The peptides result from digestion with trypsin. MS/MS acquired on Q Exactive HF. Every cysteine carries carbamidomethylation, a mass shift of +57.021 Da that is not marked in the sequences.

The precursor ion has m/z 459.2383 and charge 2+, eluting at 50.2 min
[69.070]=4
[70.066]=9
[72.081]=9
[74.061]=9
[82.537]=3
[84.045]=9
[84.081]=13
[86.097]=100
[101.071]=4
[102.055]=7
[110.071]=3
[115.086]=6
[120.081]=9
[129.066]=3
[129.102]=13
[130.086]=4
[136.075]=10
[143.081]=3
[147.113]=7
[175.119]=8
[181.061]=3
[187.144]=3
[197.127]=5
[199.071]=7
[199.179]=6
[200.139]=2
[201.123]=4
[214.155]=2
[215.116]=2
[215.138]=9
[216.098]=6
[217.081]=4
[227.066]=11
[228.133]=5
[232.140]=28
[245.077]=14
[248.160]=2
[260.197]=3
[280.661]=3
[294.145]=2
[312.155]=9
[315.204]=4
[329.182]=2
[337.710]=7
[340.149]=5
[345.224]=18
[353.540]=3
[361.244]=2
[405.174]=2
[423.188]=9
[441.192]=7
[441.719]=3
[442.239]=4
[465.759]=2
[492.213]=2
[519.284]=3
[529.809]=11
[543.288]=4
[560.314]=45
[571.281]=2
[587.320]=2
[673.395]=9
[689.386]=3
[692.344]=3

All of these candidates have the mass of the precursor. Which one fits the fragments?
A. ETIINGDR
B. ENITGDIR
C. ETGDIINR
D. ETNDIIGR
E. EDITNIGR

Option: E; peptide: EDITNIGR. The counts of b and y ions that match are 1 for A, 1 for B, 1 for C, 3 for D and 7 for E.

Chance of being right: 99%
Peak identities: 175.119 (y1 +R) | 232.140 (y2 +G) | 345.224 (y3 +I) | 560.314 (y5 +TN) | 280.661 (y5++) | 673.395 (y6 +I) | 245.077 (b2 +ED) | 215.116 (y2-NH3) | 442.239 (y4-NH3) | 543.288 (y5-NH3) | 227.066 (b2-H2O) | 340.149 (b3-H2O) | 441.192 (b4-H2O) | 102.055 (a1) | 217.081 (a2) | 187.144 (int(IT-CO)) | 197.127 (int(IT-H2O)) | 200.139 (int(NI-CO)) | 215.138 (int(IT)) | 216.098 (int(TN)) | 228.133 (int(NI)) | 329.182 (int(ITN)) | 74.061 (imm(T)) | 84.045 (imm(E-H2O)) | 86.097 (imm(L/I))